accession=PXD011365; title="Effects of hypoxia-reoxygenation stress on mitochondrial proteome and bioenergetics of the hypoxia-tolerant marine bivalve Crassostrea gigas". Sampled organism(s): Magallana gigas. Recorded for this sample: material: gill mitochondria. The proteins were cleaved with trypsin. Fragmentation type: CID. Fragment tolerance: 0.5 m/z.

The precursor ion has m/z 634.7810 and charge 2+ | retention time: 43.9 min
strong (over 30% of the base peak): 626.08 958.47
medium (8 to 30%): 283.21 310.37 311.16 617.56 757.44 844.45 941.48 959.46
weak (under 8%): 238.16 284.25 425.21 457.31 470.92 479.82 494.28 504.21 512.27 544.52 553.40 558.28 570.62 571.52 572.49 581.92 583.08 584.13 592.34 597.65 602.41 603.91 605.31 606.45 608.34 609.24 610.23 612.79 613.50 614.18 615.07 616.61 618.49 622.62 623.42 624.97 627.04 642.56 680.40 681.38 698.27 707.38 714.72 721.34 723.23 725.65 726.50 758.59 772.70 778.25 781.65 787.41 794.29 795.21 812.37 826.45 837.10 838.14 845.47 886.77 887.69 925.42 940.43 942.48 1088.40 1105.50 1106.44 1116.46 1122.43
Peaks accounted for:
- 283.21: a2
- 310.37: y2
- 311.16: b2
- 425.21: b3
- 457.31: y3
- 479.82: y8^2
- 512.27: b4
- 609.24: b5-H2O
- 626.08: p-H2O^2
- 757.44: y6
- 758.59: y6 isotope
- 844.45: y7
- 845.47: y7 isotope
- 940.43: y8-H2O
- 941.48: b8-H2O or y8-NH3
- 958.47: y8
- 959.46: b8
- 1122.43: b9
Possible peptides:
1. YFNSDANFYK, probability 99%
Modifications: none | Theoretical neutral mass: 1267.5510 Da | Precursor error: -2.8 ppm | Matched intensity: 67% | Backbone bonds with an ion: 6 of 9 | Observed mass: 1267.547 Da | Order not fixed by the main ion series: Y1-F2, D5-N7